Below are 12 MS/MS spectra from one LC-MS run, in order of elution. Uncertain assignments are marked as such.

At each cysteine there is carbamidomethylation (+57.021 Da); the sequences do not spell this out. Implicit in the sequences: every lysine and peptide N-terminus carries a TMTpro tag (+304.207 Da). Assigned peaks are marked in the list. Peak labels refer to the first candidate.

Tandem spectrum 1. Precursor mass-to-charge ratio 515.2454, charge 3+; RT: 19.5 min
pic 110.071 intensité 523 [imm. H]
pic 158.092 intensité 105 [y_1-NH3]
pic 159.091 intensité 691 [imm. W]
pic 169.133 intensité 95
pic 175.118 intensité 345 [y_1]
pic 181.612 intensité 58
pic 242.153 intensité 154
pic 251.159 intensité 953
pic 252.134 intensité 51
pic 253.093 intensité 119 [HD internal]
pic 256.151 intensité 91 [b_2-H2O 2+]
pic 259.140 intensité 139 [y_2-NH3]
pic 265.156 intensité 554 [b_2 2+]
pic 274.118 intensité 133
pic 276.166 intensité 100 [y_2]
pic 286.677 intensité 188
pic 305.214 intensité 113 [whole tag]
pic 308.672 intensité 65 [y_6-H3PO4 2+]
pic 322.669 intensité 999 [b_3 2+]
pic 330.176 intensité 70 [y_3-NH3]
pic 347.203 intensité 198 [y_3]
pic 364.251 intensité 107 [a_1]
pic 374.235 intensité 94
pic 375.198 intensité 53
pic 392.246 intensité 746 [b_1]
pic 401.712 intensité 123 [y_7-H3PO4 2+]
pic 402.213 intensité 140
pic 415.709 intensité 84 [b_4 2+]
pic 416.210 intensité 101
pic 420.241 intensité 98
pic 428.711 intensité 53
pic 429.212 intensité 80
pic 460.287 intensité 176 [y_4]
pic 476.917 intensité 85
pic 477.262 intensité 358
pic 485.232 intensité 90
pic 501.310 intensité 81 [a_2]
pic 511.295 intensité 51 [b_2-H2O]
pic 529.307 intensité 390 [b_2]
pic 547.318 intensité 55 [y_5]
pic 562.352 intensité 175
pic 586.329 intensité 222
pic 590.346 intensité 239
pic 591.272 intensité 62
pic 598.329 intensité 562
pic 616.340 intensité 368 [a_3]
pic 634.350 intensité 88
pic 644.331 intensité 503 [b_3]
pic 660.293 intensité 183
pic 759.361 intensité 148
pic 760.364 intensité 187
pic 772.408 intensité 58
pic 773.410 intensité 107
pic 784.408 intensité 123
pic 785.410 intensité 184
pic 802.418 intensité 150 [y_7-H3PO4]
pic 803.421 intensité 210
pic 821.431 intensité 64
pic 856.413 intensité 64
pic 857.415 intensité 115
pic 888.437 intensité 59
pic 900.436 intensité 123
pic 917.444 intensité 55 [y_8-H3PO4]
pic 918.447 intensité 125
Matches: {"SHDWS[Phospho]SLATR": "fairly confident, 90%", "SHDWSS[Phospho]LATR": "doubtful, 10%"}
Too few site-determining ions to place the modification firmly.

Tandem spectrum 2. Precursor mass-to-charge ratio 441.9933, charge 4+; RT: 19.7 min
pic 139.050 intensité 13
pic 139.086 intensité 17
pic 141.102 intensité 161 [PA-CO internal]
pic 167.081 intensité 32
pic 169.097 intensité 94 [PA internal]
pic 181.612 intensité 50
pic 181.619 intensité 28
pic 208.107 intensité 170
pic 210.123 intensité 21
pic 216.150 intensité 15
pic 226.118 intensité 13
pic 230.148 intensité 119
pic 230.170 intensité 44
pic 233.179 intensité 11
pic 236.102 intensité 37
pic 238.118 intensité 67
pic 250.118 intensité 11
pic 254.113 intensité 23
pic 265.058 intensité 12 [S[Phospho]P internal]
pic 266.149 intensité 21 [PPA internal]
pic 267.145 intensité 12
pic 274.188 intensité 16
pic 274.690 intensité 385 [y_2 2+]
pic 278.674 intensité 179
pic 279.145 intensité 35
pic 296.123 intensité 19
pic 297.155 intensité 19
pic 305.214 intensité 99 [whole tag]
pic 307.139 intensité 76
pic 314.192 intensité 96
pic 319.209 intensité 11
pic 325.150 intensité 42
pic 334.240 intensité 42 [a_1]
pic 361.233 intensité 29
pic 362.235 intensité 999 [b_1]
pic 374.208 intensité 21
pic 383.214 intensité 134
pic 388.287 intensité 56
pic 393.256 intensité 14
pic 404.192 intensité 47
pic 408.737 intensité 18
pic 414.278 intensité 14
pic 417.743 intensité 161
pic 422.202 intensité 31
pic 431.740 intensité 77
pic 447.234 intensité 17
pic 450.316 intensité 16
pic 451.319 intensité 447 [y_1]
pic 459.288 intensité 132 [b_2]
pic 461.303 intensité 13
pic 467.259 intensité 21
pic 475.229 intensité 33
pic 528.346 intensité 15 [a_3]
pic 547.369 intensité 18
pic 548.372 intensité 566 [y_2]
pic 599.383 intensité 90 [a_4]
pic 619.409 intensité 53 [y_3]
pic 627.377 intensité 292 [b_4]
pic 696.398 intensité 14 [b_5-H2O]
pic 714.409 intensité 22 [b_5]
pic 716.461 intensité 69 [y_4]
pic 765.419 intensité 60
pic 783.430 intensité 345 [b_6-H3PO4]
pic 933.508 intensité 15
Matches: {"GPPASS[Phospho]PAPAPK": "confident, 98%"}

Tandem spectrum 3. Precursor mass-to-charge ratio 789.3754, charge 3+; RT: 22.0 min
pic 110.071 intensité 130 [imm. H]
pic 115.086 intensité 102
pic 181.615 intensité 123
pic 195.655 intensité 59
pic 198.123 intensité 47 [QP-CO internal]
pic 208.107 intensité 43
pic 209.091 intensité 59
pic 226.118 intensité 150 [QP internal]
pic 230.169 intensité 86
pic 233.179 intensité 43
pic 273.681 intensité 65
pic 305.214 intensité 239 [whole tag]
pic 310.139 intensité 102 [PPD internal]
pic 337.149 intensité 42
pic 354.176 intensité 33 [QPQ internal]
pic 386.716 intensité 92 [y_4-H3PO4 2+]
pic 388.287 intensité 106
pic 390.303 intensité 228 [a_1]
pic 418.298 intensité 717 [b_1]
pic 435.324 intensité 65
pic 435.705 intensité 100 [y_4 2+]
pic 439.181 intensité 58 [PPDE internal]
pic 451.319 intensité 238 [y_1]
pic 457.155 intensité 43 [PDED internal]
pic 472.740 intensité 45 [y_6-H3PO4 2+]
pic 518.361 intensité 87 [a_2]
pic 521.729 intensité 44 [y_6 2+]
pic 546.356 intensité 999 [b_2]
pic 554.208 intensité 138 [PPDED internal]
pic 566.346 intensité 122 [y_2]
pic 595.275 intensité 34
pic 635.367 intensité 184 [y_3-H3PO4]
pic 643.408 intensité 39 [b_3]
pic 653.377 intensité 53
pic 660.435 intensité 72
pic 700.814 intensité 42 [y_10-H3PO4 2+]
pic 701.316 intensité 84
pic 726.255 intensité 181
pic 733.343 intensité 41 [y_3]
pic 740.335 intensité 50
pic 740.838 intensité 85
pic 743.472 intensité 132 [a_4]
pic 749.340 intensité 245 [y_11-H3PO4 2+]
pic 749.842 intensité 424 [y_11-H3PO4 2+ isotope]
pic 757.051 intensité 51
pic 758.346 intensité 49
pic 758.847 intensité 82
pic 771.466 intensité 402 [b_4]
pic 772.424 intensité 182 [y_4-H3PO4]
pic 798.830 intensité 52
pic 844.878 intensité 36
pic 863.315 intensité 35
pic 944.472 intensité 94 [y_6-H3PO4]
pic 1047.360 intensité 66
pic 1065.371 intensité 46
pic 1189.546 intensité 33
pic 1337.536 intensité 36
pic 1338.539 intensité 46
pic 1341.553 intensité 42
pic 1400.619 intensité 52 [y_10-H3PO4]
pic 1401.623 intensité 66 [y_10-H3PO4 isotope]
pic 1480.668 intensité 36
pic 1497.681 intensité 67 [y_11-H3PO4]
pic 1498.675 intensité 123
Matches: {"IQPQPPDEDGDHS[Phospho]DK": "confident, 99%"}

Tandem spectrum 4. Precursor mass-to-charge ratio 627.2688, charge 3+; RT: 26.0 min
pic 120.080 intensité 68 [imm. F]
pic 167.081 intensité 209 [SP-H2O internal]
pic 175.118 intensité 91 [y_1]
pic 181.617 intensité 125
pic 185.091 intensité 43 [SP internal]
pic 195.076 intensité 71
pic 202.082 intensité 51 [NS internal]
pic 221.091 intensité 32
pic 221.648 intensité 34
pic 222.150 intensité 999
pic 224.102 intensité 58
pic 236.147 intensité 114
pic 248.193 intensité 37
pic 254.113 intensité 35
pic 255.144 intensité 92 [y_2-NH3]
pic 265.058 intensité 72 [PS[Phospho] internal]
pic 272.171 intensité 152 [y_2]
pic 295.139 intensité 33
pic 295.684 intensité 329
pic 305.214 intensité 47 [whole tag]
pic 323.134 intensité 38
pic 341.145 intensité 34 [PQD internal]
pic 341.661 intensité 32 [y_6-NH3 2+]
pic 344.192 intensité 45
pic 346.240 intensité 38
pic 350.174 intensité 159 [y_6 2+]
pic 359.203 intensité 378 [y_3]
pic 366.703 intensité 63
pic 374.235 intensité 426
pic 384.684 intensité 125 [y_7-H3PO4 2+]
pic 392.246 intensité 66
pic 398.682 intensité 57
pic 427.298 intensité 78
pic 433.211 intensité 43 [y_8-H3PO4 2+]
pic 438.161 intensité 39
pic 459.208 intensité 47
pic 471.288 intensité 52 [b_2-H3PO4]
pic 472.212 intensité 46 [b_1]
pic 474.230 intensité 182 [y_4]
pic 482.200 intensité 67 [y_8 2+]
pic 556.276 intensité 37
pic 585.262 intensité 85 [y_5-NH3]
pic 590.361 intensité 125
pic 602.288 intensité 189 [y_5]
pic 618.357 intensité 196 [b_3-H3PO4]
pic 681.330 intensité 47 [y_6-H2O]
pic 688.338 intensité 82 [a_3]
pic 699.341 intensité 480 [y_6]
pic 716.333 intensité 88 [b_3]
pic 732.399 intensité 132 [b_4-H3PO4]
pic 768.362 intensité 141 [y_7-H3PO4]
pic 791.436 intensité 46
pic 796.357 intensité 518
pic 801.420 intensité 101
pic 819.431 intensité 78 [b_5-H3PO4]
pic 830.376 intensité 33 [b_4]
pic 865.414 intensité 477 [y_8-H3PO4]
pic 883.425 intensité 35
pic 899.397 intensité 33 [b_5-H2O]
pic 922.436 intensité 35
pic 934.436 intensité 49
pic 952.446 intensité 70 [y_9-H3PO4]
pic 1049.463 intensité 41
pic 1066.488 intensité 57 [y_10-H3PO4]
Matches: {"S[Phospho]PFNSPS[Phospho]PQDSPR": "confident, 99%"}

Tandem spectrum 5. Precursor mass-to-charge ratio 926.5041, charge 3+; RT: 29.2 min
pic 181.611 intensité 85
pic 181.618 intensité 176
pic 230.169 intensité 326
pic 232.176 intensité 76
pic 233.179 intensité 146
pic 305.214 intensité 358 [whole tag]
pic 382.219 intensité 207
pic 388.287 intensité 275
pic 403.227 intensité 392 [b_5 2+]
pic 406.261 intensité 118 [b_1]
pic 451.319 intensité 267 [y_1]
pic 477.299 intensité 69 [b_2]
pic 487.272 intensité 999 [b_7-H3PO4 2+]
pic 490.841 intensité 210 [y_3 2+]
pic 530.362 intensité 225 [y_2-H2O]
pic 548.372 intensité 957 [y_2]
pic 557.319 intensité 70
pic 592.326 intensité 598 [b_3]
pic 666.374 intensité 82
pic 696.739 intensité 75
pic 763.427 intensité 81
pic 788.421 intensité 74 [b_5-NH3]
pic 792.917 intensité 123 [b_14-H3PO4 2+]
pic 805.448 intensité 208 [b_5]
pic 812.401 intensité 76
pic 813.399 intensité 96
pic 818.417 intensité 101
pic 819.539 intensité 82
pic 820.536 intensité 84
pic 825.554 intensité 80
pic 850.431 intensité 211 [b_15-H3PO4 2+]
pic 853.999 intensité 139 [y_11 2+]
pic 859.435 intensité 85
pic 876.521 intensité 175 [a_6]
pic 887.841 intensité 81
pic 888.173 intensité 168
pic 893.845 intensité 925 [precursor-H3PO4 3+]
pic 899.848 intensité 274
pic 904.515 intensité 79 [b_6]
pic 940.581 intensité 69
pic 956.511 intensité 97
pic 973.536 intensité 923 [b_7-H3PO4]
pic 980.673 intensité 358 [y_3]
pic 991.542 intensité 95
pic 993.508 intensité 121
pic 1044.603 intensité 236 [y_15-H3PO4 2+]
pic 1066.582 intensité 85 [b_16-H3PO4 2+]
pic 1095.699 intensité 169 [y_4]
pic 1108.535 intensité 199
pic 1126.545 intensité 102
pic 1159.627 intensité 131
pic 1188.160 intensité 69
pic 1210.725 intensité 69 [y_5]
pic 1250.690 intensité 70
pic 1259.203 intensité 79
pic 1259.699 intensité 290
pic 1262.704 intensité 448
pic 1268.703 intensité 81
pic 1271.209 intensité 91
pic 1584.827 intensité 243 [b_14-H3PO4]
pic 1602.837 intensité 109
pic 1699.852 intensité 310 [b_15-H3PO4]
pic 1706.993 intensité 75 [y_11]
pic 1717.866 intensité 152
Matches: {"TADGRVS[Phospho]PAGGTLDDKPK": "confident, 99%"}

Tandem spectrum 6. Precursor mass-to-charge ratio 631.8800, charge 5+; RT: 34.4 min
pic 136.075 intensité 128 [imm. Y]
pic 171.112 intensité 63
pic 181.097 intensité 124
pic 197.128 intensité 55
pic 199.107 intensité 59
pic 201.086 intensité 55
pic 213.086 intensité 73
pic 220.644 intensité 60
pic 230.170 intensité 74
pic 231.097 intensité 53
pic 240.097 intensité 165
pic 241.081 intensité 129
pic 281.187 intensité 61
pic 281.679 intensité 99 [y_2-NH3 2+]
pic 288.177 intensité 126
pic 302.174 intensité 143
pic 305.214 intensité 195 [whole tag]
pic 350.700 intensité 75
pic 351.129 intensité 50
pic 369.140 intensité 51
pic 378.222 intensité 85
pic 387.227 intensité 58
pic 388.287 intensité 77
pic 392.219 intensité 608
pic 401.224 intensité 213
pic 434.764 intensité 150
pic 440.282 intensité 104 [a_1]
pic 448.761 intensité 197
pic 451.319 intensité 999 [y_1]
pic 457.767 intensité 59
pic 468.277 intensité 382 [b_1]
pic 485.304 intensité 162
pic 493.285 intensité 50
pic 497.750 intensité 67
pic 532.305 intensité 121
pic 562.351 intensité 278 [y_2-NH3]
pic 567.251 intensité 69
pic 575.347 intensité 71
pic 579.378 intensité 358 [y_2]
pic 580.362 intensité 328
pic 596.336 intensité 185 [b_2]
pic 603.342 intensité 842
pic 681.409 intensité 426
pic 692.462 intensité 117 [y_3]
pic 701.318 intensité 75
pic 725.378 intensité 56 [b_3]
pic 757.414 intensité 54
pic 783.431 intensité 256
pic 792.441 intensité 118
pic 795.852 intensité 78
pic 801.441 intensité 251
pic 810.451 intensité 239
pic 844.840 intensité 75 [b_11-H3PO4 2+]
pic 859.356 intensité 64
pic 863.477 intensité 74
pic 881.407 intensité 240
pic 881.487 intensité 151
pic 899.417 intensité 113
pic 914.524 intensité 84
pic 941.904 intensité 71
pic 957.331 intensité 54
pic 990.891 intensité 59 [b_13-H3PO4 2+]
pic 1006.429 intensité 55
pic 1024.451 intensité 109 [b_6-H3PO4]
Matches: {"YQEDS[Phospho]DPERS[Phospho]DYEEQQLQK": "fairly confident, 90%", "YQEDS[Phospho]DPERSDY[Phospho]EEQQLQK": "doubtful, 5%"}
Too few site-determining ions to place the modification firmly.

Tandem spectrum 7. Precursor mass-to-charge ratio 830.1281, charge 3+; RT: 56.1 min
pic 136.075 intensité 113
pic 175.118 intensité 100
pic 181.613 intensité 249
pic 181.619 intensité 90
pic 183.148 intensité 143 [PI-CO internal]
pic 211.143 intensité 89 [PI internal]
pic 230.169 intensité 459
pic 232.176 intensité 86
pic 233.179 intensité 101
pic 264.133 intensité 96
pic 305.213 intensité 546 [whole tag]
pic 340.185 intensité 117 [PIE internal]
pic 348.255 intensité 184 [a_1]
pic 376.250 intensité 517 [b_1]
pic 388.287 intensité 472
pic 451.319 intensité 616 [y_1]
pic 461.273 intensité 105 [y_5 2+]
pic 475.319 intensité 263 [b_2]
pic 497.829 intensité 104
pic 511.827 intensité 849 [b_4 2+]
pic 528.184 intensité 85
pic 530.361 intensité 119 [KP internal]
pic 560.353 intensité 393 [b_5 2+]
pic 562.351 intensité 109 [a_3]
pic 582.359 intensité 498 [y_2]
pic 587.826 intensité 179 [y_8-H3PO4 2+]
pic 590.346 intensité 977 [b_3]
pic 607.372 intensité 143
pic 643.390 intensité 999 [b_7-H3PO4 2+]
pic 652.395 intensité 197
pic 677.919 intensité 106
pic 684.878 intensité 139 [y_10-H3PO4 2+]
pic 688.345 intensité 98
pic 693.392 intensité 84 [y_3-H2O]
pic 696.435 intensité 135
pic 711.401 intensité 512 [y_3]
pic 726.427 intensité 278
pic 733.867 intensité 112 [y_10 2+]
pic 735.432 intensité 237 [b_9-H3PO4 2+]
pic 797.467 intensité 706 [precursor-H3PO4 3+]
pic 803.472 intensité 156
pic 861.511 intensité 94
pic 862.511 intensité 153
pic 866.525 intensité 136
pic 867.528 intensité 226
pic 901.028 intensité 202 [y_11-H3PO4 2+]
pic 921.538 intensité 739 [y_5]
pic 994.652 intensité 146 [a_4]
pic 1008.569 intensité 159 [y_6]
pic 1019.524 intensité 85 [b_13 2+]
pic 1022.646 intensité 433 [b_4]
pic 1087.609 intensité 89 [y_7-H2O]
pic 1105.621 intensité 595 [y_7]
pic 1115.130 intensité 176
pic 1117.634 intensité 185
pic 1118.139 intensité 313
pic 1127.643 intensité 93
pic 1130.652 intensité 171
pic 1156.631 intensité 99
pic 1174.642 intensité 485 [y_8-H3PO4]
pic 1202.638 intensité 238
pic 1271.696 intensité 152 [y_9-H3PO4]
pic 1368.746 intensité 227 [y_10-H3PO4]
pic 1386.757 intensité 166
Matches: {"AVDKPPS[Phospho]PSPIEMK": "confident, 99%"}

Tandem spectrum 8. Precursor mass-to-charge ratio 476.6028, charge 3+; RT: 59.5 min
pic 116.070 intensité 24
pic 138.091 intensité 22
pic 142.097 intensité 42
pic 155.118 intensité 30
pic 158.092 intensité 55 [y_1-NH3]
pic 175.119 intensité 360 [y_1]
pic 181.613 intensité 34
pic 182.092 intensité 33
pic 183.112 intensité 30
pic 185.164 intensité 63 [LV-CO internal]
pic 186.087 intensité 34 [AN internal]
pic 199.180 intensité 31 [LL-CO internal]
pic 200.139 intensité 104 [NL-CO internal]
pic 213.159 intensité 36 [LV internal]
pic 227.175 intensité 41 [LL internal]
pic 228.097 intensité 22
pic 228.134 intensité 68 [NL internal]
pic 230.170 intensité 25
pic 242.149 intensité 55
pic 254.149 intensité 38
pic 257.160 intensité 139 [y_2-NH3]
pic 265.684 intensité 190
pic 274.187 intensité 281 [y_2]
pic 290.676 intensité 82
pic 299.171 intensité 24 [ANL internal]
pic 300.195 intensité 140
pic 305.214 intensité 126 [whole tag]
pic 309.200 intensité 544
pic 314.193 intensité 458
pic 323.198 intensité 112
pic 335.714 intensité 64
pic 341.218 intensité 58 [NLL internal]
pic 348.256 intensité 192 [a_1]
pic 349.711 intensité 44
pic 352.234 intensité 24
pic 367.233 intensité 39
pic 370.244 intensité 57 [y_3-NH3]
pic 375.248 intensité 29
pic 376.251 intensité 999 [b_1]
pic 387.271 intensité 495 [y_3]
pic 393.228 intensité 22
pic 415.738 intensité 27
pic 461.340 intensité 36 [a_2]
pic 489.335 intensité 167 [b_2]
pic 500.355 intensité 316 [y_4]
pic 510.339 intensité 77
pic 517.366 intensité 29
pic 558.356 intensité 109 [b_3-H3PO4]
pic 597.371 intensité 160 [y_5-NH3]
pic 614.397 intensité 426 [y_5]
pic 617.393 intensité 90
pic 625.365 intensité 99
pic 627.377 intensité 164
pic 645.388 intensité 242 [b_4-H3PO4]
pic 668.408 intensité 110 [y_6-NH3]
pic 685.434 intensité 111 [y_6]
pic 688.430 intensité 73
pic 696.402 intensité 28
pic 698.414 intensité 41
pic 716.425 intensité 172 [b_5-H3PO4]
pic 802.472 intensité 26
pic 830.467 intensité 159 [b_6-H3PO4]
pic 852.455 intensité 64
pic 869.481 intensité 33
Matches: {"AIS[Phospho]SANLLVR": "leaning, 70%", "AISS[Phospho]ANLLVR": "doubtful, 30%"}
Too few site-determining ions to place the modification firmly.

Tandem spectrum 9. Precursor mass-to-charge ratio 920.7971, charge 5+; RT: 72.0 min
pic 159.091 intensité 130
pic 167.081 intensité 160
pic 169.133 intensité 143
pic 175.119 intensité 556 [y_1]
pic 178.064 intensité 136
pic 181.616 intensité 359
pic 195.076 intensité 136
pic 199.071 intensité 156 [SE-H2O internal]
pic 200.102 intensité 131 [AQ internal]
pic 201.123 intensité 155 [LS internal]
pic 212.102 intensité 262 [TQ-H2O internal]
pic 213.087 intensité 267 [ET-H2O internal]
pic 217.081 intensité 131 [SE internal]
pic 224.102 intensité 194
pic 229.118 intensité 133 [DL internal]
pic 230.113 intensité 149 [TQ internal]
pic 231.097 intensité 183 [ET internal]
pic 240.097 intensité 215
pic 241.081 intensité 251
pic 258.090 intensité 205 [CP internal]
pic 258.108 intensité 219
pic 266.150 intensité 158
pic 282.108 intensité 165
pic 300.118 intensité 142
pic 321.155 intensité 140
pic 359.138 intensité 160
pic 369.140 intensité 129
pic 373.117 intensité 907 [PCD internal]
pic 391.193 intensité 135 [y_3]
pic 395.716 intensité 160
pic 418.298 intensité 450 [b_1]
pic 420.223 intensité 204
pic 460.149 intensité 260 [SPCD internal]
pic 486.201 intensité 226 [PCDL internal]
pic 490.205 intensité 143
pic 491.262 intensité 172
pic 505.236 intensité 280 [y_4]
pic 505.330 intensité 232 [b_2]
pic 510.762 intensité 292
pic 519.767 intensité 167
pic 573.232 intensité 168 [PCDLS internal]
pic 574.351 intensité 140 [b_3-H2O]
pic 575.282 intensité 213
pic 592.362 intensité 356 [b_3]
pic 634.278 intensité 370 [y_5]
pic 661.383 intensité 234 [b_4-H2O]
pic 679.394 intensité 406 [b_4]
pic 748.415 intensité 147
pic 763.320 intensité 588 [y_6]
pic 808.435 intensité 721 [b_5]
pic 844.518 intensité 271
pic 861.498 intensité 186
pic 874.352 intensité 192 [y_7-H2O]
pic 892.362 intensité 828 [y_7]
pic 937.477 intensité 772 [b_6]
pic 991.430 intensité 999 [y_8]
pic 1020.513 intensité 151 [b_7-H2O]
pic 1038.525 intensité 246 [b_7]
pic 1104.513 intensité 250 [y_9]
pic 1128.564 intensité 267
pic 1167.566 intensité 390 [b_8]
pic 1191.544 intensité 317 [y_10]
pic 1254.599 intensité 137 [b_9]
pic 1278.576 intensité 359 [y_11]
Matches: {"LSSSEETESTQCCPGS[Phospho]PVAQTESPCDLSSIVEEENTDR": "tentative, 45%", "LSSSEETESTQCCPGSPVAQTES[Phospho]PCDLSSIVEEENTDR": "tentative, 40%", "LSSSEETEST[Phospho]QCCPGSPVAQTESPCDLSSIVEEENTDR": "doubtful, 5%", "LSSSEETESTQCCPGSPVAQT[Phospho]ESPCDLSSIVEEENTDR": "doubtful, 5%"}
Too few site-determining ions to place the modification firmly.

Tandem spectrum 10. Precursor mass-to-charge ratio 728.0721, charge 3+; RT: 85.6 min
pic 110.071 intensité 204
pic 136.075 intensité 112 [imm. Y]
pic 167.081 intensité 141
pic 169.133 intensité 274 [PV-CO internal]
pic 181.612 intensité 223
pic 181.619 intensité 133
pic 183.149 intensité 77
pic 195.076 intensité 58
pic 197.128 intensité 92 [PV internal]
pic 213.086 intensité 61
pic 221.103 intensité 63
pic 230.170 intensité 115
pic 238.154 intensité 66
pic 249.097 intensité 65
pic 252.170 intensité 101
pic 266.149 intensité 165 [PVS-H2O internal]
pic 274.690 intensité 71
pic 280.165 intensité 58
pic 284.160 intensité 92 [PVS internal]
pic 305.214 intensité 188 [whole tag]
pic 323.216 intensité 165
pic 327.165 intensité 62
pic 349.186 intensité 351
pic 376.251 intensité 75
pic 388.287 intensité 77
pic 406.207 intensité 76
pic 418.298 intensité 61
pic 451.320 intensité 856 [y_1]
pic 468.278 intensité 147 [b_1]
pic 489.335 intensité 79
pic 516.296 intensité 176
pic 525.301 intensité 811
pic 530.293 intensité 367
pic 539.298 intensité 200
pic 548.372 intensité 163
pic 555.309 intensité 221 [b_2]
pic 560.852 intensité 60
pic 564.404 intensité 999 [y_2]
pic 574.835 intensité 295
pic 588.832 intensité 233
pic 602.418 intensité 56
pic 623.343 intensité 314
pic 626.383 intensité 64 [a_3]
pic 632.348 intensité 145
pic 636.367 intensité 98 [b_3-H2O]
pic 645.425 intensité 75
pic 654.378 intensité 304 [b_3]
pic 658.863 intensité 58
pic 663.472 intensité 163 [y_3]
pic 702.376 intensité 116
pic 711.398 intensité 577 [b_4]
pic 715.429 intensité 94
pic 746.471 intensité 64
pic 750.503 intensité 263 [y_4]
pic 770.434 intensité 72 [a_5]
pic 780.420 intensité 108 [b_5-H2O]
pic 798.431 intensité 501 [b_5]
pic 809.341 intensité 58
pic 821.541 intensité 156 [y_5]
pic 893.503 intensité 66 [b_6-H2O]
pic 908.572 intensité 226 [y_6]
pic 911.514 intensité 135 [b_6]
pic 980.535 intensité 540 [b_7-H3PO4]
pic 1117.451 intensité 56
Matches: {"YSVGSLS[Phospho]PVSASVLK": "confident, 99%"}

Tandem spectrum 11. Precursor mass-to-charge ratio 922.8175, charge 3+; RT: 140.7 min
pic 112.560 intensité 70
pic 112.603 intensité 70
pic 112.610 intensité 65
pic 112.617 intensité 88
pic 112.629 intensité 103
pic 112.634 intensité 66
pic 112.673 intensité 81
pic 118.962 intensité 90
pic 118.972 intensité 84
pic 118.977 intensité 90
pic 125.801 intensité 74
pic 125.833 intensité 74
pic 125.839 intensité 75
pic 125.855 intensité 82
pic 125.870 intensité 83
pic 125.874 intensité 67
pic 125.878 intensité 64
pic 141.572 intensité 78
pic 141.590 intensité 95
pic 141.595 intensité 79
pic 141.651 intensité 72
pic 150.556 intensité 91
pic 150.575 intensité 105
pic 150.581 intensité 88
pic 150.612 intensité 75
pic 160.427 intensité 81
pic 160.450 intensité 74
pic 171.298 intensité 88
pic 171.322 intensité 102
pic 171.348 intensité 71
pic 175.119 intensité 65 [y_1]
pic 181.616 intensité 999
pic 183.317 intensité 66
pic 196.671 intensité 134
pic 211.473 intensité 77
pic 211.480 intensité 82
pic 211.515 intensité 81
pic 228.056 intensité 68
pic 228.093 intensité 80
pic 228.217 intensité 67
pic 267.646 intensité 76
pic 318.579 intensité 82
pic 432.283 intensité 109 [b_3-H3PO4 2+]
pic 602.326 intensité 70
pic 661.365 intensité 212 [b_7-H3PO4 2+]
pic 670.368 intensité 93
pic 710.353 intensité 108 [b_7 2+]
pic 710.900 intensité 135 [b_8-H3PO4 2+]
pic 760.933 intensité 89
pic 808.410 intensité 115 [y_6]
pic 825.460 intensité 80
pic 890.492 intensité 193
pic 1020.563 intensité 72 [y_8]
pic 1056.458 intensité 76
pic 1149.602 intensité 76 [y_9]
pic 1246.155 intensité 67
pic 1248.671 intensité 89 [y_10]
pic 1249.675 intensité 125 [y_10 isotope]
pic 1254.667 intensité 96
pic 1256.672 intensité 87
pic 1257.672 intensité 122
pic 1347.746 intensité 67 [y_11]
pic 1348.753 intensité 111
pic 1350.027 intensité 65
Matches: {"KGS[Phospho]VDEDVVELVQFLNMR": "fairly confident, 90%"}

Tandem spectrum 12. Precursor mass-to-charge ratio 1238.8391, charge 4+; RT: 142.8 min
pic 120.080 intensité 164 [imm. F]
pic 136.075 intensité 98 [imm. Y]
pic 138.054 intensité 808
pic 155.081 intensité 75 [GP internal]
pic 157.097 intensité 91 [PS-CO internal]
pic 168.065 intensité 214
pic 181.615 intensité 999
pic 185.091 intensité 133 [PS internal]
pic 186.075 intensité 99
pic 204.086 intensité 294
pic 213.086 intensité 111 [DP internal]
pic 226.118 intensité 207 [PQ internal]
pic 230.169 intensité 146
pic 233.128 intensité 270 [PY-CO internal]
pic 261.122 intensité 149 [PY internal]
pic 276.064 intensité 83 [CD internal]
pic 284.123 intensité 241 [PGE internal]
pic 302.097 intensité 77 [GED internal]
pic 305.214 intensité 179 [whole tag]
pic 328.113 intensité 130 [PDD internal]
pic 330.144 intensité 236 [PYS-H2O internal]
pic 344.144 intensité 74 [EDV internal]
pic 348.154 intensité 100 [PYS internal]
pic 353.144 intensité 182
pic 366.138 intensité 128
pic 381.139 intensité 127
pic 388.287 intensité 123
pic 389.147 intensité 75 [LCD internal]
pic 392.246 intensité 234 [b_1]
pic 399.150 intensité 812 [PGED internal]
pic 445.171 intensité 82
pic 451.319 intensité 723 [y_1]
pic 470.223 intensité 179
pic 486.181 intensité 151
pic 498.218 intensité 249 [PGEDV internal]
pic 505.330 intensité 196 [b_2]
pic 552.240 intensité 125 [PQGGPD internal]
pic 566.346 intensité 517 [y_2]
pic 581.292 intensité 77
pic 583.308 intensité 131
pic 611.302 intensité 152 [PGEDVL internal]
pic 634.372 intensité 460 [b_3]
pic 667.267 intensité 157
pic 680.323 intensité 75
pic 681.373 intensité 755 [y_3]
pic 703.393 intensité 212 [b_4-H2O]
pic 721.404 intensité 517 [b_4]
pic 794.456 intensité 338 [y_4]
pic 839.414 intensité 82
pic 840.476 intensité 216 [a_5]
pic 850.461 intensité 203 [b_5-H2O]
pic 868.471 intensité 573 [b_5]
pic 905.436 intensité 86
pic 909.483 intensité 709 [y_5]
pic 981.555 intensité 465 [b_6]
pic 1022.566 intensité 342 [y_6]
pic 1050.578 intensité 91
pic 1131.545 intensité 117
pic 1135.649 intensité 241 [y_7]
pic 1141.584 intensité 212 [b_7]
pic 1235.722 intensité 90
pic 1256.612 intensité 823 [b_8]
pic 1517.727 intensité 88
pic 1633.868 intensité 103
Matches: {"SLESFLCDPYSAES[Phospho]PSPQGGPDDVSLLSPGEDVLIDIDDK": "doubtful, 30%", "SLESFLCDPYSAESPS[Phospho]PQGGPDDVSLLSPGEDVLIDIDDK": "doubtful, 25%", "SLESFLCDPYSAESPSPQGGPDDVSLLS[Phospho]PGEDVLIDIDDK": "doubtful, 20%", "SLESFLCDPYS[Phospho]AESPSPQGGPDDVSLLSPGEDVLIDIDDK": "doubtful, 5%"}
Too few site-determining ions to place the modification firmly.

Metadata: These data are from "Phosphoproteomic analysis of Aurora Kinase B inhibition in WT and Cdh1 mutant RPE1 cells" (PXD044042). Source species: Homo sapiens. Experimental condition: strain: RPE1; material: cells; tmt mix: wild type and Cdh1 mutant, barasertib and untreated. Protease used: trypsin. Mass spectrometer: Orbitrap Eclipse. Fragmentation method: HCD.